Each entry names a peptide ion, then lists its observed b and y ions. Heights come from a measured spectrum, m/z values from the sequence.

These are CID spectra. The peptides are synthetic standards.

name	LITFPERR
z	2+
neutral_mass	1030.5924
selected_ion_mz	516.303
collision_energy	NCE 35
Ion m/z	abundance	assignment
175.119	29	y1
227.175	26	b2
279.161	10	y4++
328.223	15	b3
331.220	100	y2
352.696	11	y5++
403.219	43	y6++
429.248	11	b7++
459.761	9	y7++
460.263	6	y3
475.292	19	b4
557.315	32	y4
572.344	1	b5
701.387	34	b6
704.384	7	y5
805.432	19	y6
857.488	19	b7
918.516	1	y7
END

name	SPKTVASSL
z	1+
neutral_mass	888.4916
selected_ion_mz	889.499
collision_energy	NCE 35
Ion m/z	abundance	assignment
306.166	1	y3
313.187	9	b3
377.203	1	y4
414.235	13	b4
476.271	1	y5
513.303	32	b5
577.319	8	y6
584.340	70	b6
671.372	71	b7
705.414	100	y7
758.404	93	b8
802.467	3	y8
END

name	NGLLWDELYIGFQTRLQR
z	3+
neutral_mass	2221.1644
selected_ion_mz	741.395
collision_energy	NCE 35
Ion m/z	abundance	assignment
285.156	14	b3
303.178	1	y2
337.209	1	y5++
398.240	6	b4
401.238	1	y6++
416.262	1	y3
474.772	2	y7++
503.283	2	y8++
559.825	2	y9++
572.363	1	y4
584.319	2	b5
641.357	6	y10++
673.410	1	y5
697.899	4	y11++
762.420	5	y12++
801.469	1	y6
819.934	27	y13++
828.389	1	b7
903.962	2	b15++
912.973	100	y14++
941.473	1	b8
948.537	1	y7
960.504	1	b16++
1005.559	1	y8
1024.534	2	b17++
1026.057	7	y16++
1054.568	2	y17++
1104.536	1	b9
1118.643	1	y9
1217.620	1	b10
1274.642	1	b11
1281.706	1	y10
1394.790	1	y11
1421.710	1	b12
END